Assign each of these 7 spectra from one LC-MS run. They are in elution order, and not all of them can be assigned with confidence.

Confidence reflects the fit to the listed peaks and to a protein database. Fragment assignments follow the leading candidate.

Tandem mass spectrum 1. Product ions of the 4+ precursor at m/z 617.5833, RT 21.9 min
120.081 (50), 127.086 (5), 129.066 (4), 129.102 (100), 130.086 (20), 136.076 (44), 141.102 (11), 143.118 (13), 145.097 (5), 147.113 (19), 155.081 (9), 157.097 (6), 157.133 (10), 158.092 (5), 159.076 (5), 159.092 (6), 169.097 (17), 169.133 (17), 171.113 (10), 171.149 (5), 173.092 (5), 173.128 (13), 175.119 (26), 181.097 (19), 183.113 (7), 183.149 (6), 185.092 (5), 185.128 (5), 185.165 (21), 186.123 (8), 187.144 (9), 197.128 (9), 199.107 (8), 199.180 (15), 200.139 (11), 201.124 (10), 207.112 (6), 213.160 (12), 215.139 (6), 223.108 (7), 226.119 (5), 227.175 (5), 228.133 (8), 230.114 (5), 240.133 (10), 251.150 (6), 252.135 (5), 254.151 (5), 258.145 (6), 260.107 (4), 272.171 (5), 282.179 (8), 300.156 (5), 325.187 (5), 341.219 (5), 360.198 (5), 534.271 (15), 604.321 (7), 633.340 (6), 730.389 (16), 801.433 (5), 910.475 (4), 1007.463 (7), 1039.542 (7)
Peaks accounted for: y1 +K = 147.113, y5 = 534.271, y6 +V = 633.340, y7 +P = 730.389, y8 +A = 801.433, b2 +IV = 213.160, b10 = 1039.542, b12++ +PA = 604.321, y1-H2O = 129.102, y1-NH3 = 130.086, y2-NH3 = 258.145, a2 = 185.165, internal-VGA = 228.133, internal-APA = 240.133, internal-PVG = 254.151, internal-GAM = 260.107, internal-PAL = 282.179, internal-APVG = 325.187, F immonium = 120.081
Proposed peptide: IVAHTTHAHAPALFPTAPVGAMQK isolated at M+1 [0.90]

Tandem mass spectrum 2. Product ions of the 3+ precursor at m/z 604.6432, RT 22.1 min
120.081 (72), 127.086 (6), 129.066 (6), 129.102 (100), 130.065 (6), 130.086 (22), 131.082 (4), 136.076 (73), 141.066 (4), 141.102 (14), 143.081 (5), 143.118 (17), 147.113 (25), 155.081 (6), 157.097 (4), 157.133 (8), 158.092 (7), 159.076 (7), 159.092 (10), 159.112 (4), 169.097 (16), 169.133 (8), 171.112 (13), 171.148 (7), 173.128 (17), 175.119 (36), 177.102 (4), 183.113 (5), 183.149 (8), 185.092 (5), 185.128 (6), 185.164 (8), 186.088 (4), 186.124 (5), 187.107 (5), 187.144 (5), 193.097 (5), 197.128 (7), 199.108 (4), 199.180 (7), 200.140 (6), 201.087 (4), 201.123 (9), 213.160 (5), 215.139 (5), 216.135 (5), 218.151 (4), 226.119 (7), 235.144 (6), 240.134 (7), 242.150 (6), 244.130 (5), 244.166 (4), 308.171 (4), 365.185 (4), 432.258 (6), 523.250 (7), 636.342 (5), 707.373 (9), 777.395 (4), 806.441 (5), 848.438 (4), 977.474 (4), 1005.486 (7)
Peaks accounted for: y1 +K = 147.113, y3 +SM = 365.185, y5 +AS = 523.250, y6 +L = 636.342, y7 +A = 707.373, y8 +V = 806.441, b2 +GV = 157.097, b10 = 1005.486, y1-NH3 = 130.086, a2 = 129.102, a10 = 977.474, internal-AVA = 242.150, Y immonium = 136.076
Proposed peptide: GVQRDTGGYAVALASSMK isolated at M+1 [0.90]

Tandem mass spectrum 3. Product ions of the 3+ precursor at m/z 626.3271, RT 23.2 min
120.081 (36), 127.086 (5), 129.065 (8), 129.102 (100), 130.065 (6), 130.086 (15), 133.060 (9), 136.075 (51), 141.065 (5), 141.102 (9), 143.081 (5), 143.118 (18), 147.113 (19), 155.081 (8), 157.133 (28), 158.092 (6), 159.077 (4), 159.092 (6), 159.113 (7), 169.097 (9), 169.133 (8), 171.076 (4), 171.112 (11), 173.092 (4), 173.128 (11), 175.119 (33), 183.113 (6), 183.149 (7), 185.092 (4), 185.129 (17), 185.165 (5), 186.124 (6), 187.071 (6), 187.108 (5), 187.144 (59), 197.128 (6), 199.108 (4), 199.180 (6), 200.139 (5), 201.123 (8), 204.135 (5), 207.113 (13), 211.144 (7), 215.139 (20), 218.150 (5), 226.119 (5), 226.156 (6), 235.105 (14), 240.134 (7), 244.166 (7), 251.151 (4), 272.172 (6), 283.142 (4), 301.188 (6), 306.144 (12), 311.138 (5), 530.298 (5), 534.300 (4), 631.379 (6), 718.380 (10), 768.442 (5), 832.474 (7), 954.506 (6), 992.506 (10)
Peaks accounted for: y1 +K = 147.113, y2 +P = 244.166, y3 +G = 301.188, y5 +TQ = 530.298, y9 = 992.506, b2 +TL = 215.139, y1-H2O = 129.102, y1-NH3 = 130.086, y2-H2O = 226.156, b2-H2O = 197.128, a2 = 187.144, internal-QGP = 283.142, F immonium = 120.081
Proposed peptide: TLAEN(+0.98)QKVTFDVTQGPK [0.60] / TLAENQ(+0.98)KVTFDVTQGPK [0.15] / TLAENQKVTFDVTQGPK isolated at M+1 [0.10]

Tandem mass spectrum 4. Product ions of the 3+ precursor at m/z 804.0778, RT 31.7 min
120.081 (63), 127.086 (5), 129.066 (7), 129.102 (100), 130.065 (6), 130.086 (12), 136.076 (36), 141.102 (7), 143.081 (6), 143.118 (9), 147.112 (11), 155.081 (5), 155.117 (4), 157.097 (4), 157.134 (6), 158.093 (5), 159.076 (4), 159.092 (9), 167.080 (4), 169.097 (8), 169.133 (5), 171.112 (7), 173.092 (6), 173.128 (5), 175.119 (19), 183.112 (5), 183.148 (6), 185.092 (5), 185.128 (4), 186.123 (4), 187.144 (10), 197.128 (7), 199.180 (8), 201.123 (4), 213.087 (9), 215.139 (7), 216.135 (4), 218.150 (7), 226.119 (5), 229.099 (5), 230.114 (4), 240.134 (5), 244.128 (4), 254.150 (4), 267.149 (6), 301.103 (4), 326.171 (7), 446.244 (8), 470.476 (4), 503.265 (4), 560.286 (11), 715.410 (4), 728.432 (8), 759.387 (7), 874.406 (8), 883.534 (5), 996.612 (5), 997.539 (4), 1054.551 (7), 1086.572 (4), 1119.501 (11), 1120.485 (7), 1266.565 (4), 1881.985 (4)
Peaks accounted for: y1 +K = 147.112, y2 +A = 218.150, y4 +PM = 446.244, y5 +G = 503.265, y6 +G = 560.286, y8 +AQ = 759.387, y9 +D = 874.406, y12 +GGM = 1119.501, y13 +F = 1266.565, b8 = 883.534, b9 +I = 996.612, y1-H2O = 129.102, y1-NH3 = 130.086, y2-NH3 = 201.123, internal-PDL = 326.171, F immonium = 120.081
Proposed peptide: IKSTKPDLIFFGGMDAQGGPMAK isolated at M+1 [0.99]

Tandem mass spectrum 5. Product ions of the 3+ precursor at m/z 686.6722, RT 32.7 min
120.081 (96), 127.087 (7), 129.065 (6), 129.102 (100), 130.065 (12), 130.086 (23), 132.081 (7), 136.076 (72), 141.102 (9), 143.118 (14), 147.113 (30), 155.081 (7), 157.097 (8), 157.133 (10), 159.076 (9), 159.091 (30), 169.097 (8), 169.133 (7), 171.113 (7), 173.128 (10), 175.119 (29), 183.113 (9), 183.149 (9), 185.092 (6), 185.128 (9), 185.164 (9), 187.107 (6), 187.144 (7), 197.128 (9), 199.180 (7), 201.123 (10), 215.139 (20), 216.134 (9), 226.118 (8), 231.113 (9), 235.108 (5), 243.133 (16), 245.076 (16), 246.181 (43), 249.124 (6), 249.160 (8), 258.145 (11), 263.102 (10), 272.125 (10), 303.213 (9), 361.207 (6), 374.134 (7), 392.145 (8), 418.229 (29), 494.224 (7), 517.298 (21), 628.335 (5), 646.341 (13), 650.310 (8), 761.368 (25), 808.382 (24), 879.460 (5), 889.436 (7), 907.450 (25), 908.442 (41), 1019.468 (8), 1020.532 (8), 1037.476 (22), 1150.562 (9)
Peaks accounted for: y1 +K = 147.113, y2 +V = 246.181, y3 +D = 361.207, y4 +G = 418.229, y5 +V = 517.298, y6 +E = 646.341, y7 +D = 761.368, y8 +F = 908.442, y9 +E = 1037.476, y10 +I = 1150.562, b2 +SK = 216.134, b4 +YD = 494.224, b6 +GV = 650.310, b8 +TG = 808.382, b9 +V = 907.450, b10 +I = 1020.532, y1-H2O = 129.102, y1-NH3 = 130.086, y6-H2O = 628.335, y9-H2O = 1019.468, b9-H2O = 889.436, a9 = 879.460, internal-GV = 157.097, internal-TG = 159.076, internal-VT-CO = 173.128, internal-VT-H2O = 183.113, internal-VT = 201.123, internal-IE-CO = 215.139, internal-FD-CO = 235.108, internal-IE = 243.133, internal-DE = 245.076, internal-GVT = 258.145, internal-FD = 263.102, internal-DGV = 272.125, internal-EFD-H2O = 374.134, internal-EFD = 392.145, F immonium = 120.081, Y immonium = 136.076
Proposed peptide: SKYDGVTGVIEFDEVGDVK isolated at M+1 [0.99]

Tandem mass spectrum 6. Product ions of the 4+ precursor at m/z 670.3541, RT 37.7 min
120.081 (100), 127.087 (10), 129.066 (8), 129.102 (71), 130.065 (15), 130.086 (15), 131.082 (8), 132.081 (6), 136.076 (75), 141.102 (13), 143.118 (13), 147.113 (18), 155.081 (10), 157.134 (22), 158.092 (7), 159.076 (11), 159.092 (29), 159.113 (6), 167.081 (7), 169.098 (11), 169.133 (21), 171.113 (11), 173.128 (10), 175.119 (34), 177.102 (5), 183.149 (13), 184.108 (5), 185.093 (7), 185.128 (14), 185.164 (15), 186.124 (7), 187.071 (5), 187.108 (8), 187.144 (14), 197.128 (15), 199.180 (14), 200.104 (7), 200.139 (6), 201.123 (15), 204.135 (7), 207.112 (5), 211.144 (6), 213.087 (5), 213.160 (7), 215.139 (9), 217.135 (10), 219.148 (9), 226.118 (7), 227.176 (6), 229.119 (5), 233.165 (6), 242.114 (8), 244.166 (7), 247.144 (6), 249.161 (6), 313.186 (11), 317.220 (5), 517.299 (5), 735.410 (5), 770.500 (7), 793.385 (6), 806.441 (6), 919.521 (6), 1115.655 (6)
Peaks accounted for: y1 +K = 147.113, y2 +G = 204.135, y3 +L = 317.220, y3++ = 159.113, y5 +AE = 517.299, y7 +AF = 735.410, y8 +A = 806.441, y9 +I = 919.521, y11 +PV = 1115.655, b2 +LA = 185.128, b3 +Q = 313.186, y1-H2O = 129.102, y1-NH3 = 130.086, y2-H2O = 186.124, y2-NH3 = 187.108, a2 = 157.134, F immonium = 120.081, Y immonium = 136.076
Proposed peptide: LAQMPGYVAHDVAHAPVIAAFAELGK isolated at M+2 [0.90]

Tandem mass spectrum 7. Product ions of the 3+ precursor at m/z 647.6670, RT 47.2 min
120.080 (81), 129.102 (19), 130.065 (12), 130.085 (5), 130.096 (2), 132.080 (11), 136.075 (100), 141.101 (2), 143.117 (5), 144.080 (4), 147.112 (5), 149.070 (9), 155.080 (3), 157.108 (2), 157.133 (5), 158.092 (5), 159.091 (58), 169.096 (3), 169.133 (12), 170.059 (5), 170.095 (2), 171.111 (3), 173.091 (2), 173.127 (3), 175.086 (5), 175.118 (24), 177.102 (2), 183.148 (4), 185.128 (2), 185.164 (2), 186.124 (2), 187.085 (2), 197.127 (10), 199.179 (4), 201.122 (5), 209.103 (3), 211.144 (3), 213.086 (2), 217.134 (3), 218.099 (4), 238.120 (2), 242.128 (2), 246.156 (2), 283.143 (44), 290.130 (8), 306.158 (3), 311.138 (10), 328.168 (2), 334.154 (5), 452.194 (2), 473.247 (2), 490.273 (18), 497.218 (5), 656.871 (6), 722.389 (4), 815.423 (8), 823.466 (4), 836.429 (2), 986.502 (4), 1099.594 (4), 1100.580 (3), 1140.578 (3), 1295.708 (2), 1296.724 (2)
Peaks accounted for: y1 +R = 175.118, y2 +A = 246.156, y4 +PF = 490.273, y11++ = 656.871, y12++ +M = 722.389, y13++ +W = 815.423, b2 +YF = 311.138, b3 +W = 497.218, y1-H2O = 157.108, y1-NH3 = 158.092, y4-NH3 = 473.247, y8-NH3 = 986.502, y9-NH3 = 1099.594, y11-NH3 = 1295.708, a2 = 283.143, internal-PV-CO = 169.133, internal-PV = 197.127, internal-FW-CO = 306.158, internal-MPV = 328.168, internal-FW = 334.154, F immonium = 120.080, Y immonium = 136.075, W immonium = 159.091
Proposed peptide: YFWMPVLDRLEPFAR isolated at M+1 [0.85]

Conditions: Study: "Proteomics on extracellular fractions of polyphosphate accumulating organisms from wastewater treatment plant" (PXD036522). An enrichment culture of polyphosphate accumulating organisms (dominated by Ca. Accumulibacter and Dechloromonas) was grown in an anaerobic-aerobic sequencing batch reactor simulating enhanced biological phosphate removal. The carbon source was switched to uniformly 13C-labelled acetate for 32 cycles (8 days), and biomass was sampled at the end of aerobic phases to follow 13C incorporation into extracellular polymeric substance proteins and estimate protein turnover. Digest: trypsin. The measurements used Q Exactive as the mass spectrometer and HCD for fragmentation.